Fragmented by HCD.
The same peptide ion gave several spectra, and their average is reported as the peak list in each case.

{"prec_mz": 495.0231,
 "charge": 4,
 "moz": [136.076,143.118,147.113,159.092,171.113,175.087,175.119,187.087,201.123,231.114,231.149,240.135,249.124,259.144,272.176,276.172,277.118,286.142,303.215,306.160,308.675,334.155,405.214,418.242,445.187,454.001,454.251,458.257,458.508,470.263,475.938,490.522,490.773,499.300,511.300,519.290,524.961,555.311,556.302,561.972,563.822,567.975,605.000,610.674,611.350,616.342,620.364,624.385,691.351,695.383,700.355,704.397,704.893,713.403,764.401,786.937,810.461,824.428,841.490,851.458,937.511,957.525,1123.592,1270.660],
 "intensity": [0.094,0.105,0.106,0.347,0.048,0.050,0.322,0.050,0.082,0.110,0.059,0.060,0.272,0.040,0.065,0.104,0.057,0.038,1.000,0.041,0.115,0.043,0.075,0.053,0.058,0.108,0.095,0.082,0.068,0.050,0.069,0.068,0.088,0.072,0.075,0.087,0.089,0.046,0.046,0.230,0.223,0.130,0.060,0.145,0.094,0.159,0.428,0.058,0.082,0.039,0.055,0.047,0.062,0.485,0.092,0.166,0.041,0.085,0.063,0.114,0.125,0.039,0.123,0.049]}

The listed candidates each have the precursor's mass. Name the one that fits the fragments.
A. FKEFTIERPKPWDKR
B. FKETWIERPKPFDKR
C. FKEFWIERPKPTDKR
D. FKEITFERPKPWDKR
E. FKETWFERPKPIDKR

FKEFWIERPKPTDKR, listed as C.

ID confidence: confident, 99%
Peaks accounted for: 175.119 (y1); 303.215 (y2); 418.242 (y3); 519.290 (y4); 616.342 (y5); 308.675 (y5^2+); 841.490 (y7); 499.300 (y8^2+); 563.822 (y9^2+); 620.364 (y10^2+); 713.403 (y11^2+); 475.938 (y11^3+); 786.937 (y12^2+); 524.961 (y12^3+); 567.975 (y13^3+); 610.674 (y14^3+); 458.257 (y14^4+); 276.172 (b2); 405.214 (b3); 555.311 (y9-NH3^2+); 704.397 (y11-H2O^2+); 704.893 (y11-NH3^2+); 259.144 (b2-NH3); 490.522 (parent-H2O^4+); 490.773 (parent-NH3^4+); 249.124 (int. EF-CO); 277.118 (int. EF); 306.160 (int. FW-CO); 334.155 (int. FW); 511.300 (int. ERPK); 159.092 (immonium W); 458.508 (y14^4+ isotope)